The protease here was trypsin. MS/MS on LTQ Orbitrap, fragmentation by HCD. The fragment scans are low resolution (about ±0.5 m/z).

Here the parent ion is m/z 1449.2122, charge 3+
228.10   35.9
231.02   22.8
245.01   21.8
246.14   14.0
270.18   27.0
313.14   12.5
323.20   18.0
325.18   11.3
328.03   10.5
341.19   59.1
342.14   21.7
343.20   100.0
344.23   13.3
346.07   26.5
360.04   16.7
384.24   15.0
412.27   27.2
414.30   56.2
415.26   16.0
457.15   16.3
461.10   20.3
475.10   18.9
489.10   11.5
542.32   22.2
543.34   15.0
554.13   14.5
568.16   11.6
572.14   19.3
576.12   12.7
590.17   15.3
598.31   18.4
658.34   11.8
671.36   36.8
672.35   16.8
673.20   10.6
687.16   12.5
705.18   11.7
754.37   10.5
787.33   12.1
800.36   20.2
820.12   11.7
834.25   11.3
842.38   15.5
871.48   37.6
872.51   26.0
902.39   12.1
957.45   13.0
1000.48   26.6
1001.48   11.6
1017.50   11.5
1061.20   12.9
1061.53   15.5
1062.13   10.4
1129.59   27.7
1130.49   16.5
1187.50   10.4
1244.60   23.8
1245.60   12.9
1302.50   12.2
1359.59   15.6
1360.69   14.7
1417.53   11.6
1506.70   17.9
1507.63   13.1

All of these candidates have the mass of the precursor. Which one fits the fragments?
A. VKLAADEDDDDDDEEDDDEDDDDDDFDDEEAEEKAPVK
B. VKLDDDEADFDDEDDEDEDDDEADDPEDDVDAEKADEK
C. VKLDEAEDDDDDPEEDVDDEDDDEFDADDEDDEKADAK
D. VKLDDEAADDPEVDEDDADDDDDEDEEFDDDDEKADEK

A, peptide VKLAADEDDDDDDEEDDDEDDDDDDFDDEEAEEKAPVK.

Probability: 0.99
Fragment ions:
b2: 228.10
y2: 246.14
a3: 313.14
b3-H2O: 323.20
y3-H2O: 325.18
b3: 341.19
y3: 343.20
a4: 384.24
b4: 412.27
y4: 414.30
y4 isotope: 415.26
y5: 542.32
b6: 598.31
y6: 671.36
y6 isotope: 672.35
y7: 800.36
b8: 842.38
y8: 871.48
y8 isotope: 872.51
b9: 957.45
y9: 1000.48
y9 isotope: 1001.48
y10: 1129.59
y10 isotope: 1130.49
b11: 1187.50
y11: 1244.60
y11 isotope: 1245.60
b12: 1302.50
y12: 1359.59
y12 isotope: 1360.69
b13: 1417.53
y13: 1506.70
y13 isotope: 1507.63